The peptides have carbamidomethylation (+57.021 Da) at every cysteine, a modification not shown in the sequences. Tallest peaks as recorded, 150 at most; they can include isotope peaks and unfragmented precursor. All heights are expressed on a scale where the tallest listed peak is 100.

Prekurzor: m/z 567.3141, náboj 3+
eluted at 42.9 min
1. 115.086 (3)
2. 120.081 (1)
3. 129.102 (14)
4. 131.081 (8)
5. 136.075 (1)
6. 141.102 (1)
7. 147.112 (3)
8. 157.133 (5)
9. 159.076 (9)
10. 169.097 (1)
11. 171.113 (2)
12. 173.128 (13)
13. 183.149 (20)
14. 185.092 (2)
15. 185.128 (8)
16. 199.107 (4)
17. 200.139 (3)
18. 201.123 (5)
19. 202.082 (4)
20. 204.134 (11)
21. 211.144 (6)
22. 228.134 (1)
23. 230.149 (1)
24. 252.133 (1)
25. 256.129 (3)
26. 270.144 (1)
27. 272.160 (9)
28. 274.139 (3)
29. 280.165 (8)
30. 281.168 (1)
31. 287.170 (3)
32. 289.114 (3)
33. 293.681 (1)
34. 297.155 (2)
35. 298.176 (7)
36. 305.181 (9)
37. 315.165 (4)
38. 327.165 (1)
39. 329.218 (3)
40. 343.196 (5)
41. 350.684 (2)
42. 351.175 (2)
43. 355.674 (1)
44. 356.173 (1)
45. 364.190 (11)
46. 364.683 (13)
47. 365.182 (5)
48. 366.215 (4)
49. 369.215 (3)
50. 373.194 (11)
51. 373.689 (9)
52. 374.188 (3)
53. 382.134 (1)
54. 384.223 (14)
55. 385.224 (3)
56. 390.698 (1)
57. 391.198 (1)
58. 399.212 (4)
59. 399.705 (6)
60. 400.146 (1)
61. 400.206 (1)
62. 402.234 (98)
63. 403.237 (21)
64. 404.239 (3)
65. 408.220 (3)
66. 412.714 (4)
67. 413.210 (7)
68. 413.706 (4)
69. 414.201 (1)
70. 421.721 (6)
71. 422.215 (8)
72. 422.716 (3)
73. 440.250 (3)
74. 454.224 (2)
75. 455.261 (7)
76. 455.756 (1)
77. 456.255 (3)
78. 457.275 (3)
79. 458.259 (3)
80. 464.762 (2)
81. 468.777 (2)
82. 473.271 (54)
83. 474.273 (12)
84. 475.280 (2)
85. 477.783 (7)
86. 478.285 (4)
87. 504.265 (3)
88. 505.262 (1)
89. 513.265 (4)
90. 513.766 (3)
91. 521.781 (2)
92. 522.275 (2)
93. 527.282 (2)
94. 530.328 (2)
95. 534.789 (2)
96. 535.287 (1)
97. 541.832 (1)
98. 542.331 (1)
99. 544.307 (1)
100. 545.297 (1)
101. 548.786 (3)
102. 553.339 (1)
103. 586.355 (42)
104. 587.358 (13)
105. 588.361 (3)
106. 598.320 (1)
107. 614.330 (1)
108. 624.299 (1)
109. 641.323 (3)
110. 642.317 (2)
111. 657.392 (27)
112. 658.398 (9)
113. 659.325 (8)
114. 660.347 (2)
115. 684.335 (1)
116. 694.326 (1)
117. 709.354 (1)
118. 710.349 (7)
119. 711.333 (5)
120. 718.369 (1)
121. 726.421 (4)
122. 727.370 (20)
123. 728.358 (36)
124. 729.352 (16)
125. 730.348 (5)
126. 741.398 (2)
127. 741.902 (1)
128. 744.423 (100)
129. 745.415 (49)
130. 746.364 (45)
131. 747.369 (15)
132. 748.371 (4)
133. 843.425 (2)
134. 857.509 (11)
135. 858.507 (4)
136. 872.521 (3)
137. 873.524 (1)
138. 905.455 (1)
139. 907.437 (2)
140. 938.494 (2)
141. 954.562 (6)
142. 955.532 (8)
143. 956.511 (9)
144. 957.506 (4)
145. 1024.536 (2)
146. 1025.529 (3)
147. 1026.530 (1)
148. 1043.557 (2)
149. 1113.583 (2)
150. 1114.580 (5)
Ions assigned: 147.112 = y1 | 204.134 = y2 | 305.181 = y3 | 402.234 = y4 | 473.271 = y5 | 586.355 = y6 | 293.681 = y6^2+ | 657.392 = y7 | 744.423 = y8 | 857.509 = y9 | 954.562 = y10 | 477.783 = y10^2+ | 230.149 = b2 | 329.218 = b3 | 457.275 = b4 | 544.307 = b5 | 746.364 = b7 | 373.689 = b7^2+ | 843.425 = b8 | 422.215 = b8^2+ | 956.511 = b9 | 522.275 = b10^2+ | 1114.580 = b11 | 614.330 = b12^2+ | 129.102 = y1-H2O | 287.170 = y3-H2O | 384.223 = y4-H2O | 455.261 = y5-H2O | 228.134 = y5-H2O^2+ | 468.777 = y10-H2O^2+ | 440.250 = b4-NH3 | 527.282 = b5-NH3 | 641.323 = b6-H2O | 728.358 = b7-H2O | 364.683 = b7-H2O^2+ | 413.210 = b8-H2O^2+ | 938.494 = b9-H2O | 1025.529 = b10-H2O | 513.265 = b10-H2O^2+ | 548.786 = b11-H2O^2+ | 718.369 = a7 | 131.081 = int. SA-CO | 141.102 = int. AP-CO | 157.133 = int. AL-CO | 159.076 = int. SA | 169.097 = int. AP | 171.113 = int. PT-CO | 173.128 = int. TV-CO | 183.149 = int. PI-CO | 185.092 = int. SP | 185.128 = int. AL | 199.107 = int. PT | 201.123 = int. TV | 211.144 = int. PI | 252.133 = int. APT-H2O | 256.129 = int. PTG | 270.144 = int. APT | 272.160 = int. ISA | 280.165 = int. SPI-H2O | 297.155 = int. VQS-H2O | 298.176 = int. SPI | 315.165 = int. VQS | 327.165 = int. APTG | 343.196 = int. SALA | 369.215 = int. PISA | 281.168 = int. SPI-H2O isotope | 365.182 = b7-H2O^2+ isotope | 374.188 = b7^2+ isotope | 385.224 = y4-H2O isotope | 403.237 = y4 isotope | 404.239 = y4 2nd isotope | 422.716 = b8^2+ isotope | 474.273 = y5 isotope | 475.280 = y5 2nd isotope | 478.285 = y10^2+ isotope | 513.766 = b10-H2O^2+ isotope | 587.358 = y6 isotope | 588.361 = y6 2nd isotope | 658.398 = y7 isotope | 747.369 = b7 isotope | 748.371 = b7 2nd isotope | 858.507 = y9 isotope | 957.506 = b9 isotope | 1026.530 = b10-H2O isotope
First choice: KTVQSN(+0.98)SPISALAPTGK
Match confidence: moderate, 75%
Other possibilities: KTVQ(+0.98)SNSPISALAPTGK, very low, 25%
From protein: Vesicle-associated membrane protein-associated protein B/C (VAPB, O95292)
Position in protein: 200-216

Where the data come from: The origin of the sample is Homo sapiens. The peptides come from proteins digested with trypsin. Peptides were fragmented with HCD.